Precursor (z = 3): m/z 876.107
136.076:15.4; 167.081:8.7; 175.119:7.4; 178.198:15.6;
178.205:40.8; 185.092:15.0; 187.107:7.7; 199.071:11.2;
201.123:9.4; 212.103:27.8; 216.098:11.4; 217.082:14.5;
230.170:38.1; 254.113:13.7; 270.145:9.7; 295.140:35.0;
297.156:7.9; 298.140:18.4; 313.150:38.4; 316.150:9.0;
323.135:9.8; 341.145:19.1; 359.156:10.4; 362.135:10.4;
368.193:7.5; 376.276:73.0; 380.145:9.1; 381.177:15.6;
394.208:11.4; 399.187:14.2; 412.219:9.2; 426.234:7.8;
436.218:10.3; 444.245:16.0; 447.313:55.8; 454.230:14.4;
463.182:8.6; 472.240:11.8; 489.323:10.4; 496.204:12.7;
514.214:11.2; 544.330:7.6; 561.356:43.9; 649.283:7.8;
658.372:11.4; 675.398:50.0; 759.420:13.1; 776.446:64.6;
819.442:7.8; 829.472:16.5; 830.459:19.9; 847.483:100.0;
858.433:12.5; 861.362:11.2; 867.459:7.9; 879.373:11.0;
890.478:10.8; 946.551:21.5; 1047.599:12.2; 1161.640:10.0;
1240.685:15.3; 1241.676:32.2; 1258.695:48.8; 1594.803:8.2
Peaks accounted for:
- immonium Y, 136.076
- int PS-H2O, 167.081
- int PS, 185.092
- int SV, 187.107
- b2-H2O, 199.071
- int VT, 201.123
- int PN, 212.103
- int NT, 216.098
- b2, 217.082
- cleaved tag, 230.170
- int PNT-H2O, 295.140
- b3-H2O, 298.140
- int PNT, 313.150
- b3, 316.150
- int PSSS, 359.156
- int TDY-H2O, 362.135
- y1, 376.276
- int TDY, 380.145
- b4-H2O, 399.187
- int SLPN, 412.219
- int LPNT, 426.234
- y2, 447.313
- int PSSSL, 472.240
- b5-H2O, 514.214
- y3-NH3, 544.330
- y3, 561.356
- y4-NH3, 658.372
- y4, 675.398
- y5-NH3, 759.420
- y5, 776.446
- y6-H2O, 829.472
- y6-NH3, 830.459
- y6, 847.483
- b8-H2O, 879.373
- y7, 946.551
- y8, 1047.599
- y9, 1161.640
- y10-H2O, 1240.685
- y10-NH3, 1241.676
- y10, 1258.695
Best hit: ESVTDYTTPSSSLPNTVATNNAK(+229.16)
Confidence: very high
Next best: nothing close
Modifications: a TMT 6/10/11-plex tag on K23; Calculated mass: 2625.2973 Da; Matched intensity: 76%; Protein: Protein PRRC2C (Prrc2c, Q3TLH4); Residues: 2137-2159; Protein's organism: Mus musculus; Order not shown by the fragments: E1-S2, T4-L13

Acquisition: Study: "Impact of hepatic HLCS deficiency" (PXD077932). The sample comes from Mus musculus. Recorded for this sample: run type: fraction series; material: liver; genotype: Hlcs floxed; time: 24 h fasted; tmt mix: eGFP-injected control and iCre-injected Hlcs liver knockout; fraction: 21. Cleaved with trypsin. MS/MS on Orbitrap Fusion Lumos, fragmentation by HCD.